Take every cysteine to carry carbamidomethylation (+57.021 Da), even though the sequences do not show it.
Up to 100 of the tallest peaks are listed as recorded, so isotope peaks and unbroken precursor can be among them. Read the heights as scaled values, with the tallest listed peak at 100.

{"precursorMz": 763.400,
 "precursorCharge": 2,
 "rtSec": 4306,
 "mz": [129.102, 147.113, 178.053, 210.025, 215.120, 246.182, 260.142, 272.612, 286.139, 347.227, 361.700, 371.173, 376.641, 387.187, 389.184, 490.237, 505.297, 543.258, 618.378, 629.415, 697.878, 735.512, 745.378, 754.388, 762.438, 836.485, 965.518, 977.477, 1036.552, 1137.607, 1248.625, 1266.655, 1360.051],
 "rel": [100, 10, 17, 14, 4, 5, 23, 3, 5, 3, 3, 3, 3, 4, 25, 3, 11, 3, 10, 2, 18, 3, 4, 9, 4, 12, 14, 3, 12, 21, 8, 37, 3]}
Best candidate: MKETAEAFLGTTVK
Reliability: very high, 99%
Monoisotopic mass: 1524.7858 Da
Share of listed intensity explained: 80%
Bond coverage: 11 of 13
From protein: Heat shock protein hsp-1 (hsp-1, P09446)
Position in protein: 128-141
Species: Caenorhabditis elegans
Measured neutral mass: 1524.785 Da
Residues whose order the peaks leave open: A7-F8, G10-T11
Marked peaks:
ion	m/z
y1	147.113
y2	246.182
y3	347.227
y5	505.297
y6	618.378
y8	836.485
y9	965.518
y10	1036.552
y11	1137.607
y12	1266.655
y13++	697.878
b2	260.142
b3	389.184
b4	490.237
y1-H2O	129.102
b3-H2O	371.173
b5-H2O	543.258
precursor-H2O++	754.388

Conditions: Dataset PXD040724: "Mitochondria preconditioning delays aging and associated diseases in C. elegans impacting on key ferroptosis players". Source organism: Caenorhabditis elegans. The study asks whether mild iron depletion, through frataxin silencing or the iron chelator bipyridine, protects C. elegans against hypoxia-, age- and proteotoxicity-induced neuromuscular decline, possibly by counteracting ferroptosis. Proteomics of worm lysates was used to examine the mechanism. Proteins were digested with trypsin. Spectra from Q Exactive.